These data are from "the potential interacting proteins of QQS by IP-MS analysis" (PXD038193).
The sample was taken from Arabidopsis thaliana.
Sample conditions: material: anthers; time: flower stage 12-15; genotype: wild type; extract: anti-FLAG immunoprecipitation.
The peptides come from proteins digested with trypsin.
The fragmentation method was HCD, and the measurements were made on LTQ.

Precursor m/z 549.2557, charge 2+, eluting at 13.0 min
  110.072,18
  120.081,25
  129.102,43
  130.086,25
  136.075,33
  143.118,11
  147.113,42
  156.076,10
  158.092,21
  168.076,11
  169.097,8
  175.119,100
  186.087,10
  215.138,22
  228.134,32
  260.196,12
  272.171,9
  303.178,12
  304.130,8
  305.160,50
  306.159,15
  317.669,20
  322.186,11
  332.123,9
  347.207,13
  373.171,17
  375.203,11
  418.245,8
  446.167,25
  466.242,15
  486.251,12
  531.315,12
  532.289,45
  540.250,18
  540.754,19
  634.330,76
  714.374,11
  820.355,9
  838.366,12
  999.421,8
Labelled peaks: 175.119 -> y1 +R, 303.178 -> y3 +GA, 466.242 -> y4 +Y, 634.330 -> y6 +PA, 317.669 -> y6(2+), 186.087 -> b2 +QG, 168.076 -> b2-H2O, 332.123 -> b3-NH3, 446.167 -> b4-H2O, 158.092 -> a2, 540.250 -> precursor-H2O(2+), 169.097 -> internal-PA, 136.075 -> immonium Y, 540.754 -> precursor-H2O(2+) iso1
Assignment: QGYDPAYGAR (firm, 99%)
Calculated monoisotopic mass: 1096.4938 Da; Intensity explained: 43%; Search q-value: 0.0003; Measured neutral mass: 1096.497 Da